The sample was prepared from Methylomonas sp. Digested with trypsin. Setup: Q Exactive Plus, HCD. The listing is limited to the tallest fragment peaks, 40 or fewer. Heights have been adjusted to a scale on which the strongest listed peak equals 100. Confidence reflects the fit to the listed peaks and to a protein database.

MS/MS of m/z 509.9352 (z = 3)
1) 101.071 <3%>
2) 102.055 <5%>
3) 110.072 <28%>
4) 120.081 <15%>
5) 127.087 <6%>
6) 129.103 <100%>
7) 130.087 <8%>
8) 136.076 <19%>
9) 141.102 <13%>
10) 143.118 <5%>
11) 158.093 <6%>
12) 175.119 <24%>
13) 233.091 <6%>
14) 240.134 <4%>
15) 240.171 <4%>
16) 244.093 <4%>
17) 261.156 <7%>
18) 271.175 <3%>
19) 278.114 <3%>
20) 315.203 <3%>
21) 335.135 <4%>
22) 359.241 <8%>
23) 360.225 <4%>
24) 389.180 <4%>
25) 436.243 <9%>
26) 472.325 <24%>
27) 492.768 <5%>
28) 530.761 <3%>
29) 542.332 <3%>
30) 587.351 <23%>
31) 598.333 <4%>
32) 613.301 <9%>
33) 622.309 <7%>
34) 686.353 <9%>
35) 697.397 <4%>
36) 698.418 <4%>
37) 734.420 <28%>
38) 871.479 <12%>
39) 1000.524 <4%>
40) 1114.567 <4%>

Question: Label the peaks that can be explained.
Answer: y1+ +R 175.119 | y3+ +AI 359.241 | y4+ +I 472.325 | y5+ +D 587.351 | y6+ +F 734.420 | y7+ +H 871.479 | y7++ 436.243 | y8+ +E 1000.524 | y9+ +N 1114.567 | y10++ +E 622.309 | y11++ +K 686.353 | y1-NH3+ 158.093 | y2-NH3+ 271.175 | y10-H2O++ 613.301 | b6-NH3++ 389.180 | a1+ 129.103 | EN internal 244.093 | E immonium 102.055 | H immonium 110.072 | F immonium 120.081

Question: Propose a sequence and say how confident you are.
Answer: [Carbamidomethyl]-VKENEHFDIAIR [0.90]

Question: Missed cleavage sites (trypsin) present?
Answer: Uncut after K2; total 1.

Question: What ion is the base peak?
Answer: m/z 129.103 is identified as a1+, representing the first residue (V), charge 1+, minus CO.

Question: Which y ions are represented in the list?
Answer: y1, y3, y4, y5, y6, y7, y8, y9, y10 and y11.

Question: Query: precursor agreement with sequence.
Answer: By calculation the m/z is 509.9353, which means an error of -0.2 ppm.